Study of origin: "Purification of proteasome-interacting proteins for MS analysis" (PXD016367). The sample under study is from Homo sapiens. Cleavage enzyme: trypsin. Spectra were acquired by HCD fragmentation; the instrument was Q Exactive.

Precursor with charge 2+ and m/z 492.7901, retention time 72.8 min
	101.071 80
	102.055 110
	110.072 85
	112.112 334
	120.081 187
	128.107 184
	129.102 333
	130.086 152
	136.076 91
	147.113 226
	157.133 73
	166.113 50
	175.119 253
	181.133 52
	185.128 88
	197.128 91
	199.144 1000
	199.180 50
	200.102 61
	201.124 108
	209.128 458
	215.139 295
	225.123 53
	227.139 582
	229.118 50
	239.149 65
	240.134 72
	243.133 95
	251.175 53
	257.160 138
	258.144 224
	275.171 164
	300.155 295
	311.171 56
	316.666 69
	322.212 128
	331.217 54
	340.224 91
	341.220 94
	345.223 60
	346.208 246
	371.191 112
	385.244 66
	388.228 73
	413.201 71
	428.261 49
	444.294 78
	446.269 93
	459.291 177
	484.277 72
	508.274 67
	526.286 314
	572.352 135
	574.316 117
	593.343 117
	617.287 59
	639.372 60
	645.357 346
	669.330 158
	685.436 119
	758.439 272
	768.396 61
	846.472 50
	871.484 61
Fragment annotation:
147.113: y1
275.171: y2
346.208: y3
459.291: y4
574.316: y5
645.357: y6
758.439: y7
227.139: b2
340.224: b3
526.286: b5
639.372: b6
129.102: y1-H2O
130.086: y1-NH3
257.160: y2-H2O
258.144: y2-NH3
209.128: b2-H2O
322.212: b3-H2O
508.274: b5-H2O
112.112: a1
199.144: a2
484.277: precursor-NH3^2+
157.133: int LA-CO
185.128: int LA
200.102: int AQ
201.124: int SL
229.118: int DI
300.155: int LAD
371.191: int ADIA
101.071: immonium Q
Rank 1: [Delta:H(2)C(2)]-ISLADIAQK
Confidence in the match: 80%